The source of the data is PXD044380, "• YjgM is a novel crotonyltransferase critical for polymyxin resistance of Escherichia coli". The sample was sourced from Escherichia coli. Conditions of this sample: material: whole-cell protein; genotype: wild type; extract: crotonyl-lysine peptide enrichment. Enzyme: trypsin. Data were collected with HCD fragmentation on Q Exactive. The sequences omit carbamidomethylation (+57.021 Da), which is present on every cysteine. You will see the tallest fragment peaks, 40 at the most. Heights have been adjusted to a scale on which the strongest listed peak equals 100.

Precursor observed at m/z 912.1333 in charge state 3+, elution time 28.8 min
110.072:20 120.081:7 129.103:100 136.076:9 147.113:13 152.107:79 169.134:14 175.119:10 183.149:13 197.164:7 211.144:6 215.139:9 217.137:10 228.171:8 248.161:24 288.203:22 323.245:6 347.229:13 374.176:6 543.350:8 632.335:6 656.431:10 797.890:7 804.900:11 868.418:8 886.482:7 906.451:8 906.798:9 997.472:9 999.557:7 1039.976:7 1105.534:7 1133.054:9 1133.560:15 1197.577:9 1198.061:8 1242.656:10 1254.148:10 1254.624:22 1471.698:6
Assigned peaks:
110.072: imm(H)
129.103: y1-H2O+
147.113: y1+
211.144: b2-NH3+
228.171: b2+
248.161: y2+
323.245: b3-H2O+
347.229: y3+
543.350: y4+
632.335: b12++
656.431: y5+
804.900: y14++
868.418: b17++
886.482: y7+
906.451: precursor-NH3+++
997.472: y18++
999.557: y8+
1039.976: b20++
1133.054: y21++
1133.560: y21++ iso1
1197.577: y22++
1242.656: y11+
Sequence: KVLESAIANAEHNDGADIDDLK[+68.0262]VTK (99%)
PTMs: crotonylation on K22
Formula: C117H192N32O43
Intensity explained: 55%
Bonds covered: 14 of 24
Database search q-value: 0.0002
Organism: Escherichia coli
Measured neutral mass: 2733.378 Da
Order not shown by the fragments: K1-V2, S5-I7, A8-E11, N13-D14, G15-D17